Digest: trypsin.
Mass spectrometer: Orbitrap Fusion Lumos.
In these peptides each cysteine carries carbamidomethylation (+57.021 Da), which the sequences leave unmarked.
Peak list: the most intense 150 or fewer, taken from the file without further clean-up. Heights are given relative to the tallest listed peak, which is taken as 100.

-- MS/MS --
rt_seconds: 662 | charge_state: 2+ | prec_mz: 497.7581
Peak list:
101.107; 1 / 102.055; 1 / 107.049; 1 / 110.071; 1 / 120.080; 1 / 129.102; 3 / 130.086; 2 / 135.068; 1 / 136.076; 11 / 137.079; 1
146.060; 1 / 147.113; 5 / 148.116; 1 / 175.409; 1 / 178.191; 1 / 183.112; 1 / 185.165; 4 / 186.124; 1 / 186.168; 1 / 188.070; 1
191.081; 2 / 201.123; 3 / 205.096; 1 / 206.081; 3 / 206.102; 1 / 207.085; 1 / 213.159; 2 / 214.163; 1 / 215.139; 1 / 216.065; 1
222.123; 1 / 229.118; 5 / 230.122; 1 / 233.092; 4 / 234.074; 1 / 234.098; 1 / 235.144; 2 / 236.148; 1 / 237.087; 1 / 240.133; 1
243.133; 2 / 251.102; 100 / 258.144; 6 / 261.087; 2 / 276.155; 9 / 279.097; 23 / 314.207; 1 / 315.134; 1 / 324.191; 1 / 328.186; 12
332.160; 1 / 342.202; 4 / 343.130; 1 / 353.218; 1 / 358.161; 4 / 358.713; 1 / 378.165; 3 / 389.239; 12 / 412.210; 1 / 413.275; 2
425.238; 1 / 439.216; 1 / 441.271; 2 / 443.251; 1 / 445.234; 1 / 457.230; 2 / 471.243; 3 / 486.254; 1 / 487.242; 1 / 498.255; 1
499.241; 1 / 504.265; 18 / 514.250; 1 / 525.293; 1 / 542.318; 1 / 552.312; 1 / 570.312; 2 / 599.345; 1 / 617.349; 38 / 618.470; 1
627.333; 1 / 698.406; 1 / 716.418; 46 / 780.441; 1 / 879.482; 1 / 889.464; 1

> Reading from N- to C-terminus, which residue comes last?
Lysine, written K.

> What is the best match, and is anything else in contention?
DYVIDLEK [99%]

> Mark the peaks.
101.107 is immonium K, 102.055 is immonium E, 129.102 is y1-H2O, 130.086 is y1-NH3, 136.076 is immonium Y, 137.079 is immonium Y M+1, 147.113 is y1, 148.116 is y1 M+1, 185.165 is int VI-CO, 186.168 is int VI-CO M+1, 201.123 is int ID-CO, 213.159 is int VI, 214.163 is int VI M+1, 215.139 is int LE-CO, 229.118 is int ID, 230.122 is int ID M+1, 243.133 is int LE, 251.102 is a2, 258.144 is y2-H2O, 261.087 is b2-H2O, 276.155 is y2, 279.097 is b2, 328.186 is int VID, 342.202 is int IDL, 358.161 is int DLE, 358.713 is y6²⁺, 378.165 is b3, 389.239 is y3, 441.271 is int VIDL, 471.243 is int IDLE, 486.254 is y4-H2O, 487.242 is y4-NH3, 504.265 is y4, 617.349 is y5, 698.406 is y6-H2O, 716.418 is y6, 879.482 is y7

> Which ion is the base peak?
The ion at m/z 251.102 is a2, corresponding to the first 2 residues (DY), charge 1+, minus CO.

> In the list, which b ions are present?
b2 and b3.

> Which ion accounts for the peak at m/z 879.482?
m/z 879.482 represents y7, namely the last 7 residues (YVIDLEK), charge 1+.